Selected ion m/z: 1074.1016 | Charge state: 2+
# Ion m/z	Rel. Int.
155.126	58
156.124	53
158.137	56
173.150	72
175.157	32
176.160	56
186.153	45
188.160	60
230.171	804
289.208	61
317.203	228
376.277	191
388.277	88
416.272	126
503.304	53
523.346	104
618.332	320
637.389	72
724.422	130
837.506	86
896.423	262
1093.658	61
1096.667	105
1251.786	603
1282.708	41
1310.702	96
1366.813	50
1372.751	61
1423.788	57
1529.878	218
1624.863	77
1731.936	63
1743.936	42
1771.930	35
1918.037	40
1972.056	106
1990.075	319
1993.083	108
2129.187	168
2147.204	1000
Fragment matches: 376.277 y1 +K(+229.16); 523.346 y2 +F; 637.389 y3 +N; 724.422 y4 +S; 837.506 y5 +L; 1251.786 y7 +GK(+229.16); 1366.813 y8 +D; 1529.878 y9 +Y; 1731.936 y11 +SD; 317.203 b1 +(+229.16)-S; 416.272 b2 +V; 503.304 b3 +S; 618.332 b4 +D; 896.423 b6 +YD; 1310.702 b8 +GK(+229.16); 1423.788 b9 +L; 1624.863 b11 +SN; 1771.930 b12 +F; 289.208 a1; 388.277 a2; 1282.708 a8; 1743.936 a12; 2147.204 parent; 230.171 whole tag
Best candidate: (+229.16)-SVSDYDGK(+229.16)LSNFK(+229.16)
How sure: 99%
Other possibilities: -
PTMs: a TMT 6/10/11-plex tag on the N-terminus, a TMT 6/10/11-plex tag on K8 and a TMT 6/10/11-plex tag on K13
Mass error: +0.4 ppm
Matched intensity: 77%
Bond coverage: 11 of 12
Protein: Protein disulfide-isomerase (P4HB, P07237)
Species: Homo sapiens

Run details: The sample comes from Homo sapiens. The sample: strain: iPSC line with NKX2-1 GFP and SFTPC tdTomato reporters; material: iPSC-derived alveolar epithelial type 2 cells; genotype: doxycycline-inducible KRAS G12D in AAVS1; extract: whole proteome; tmt mix: doxycycline vs vehicle. Digestion: trypsin. MS used: Q Exactive HF-X. Note that fragments of known charge are reported as if singly charged.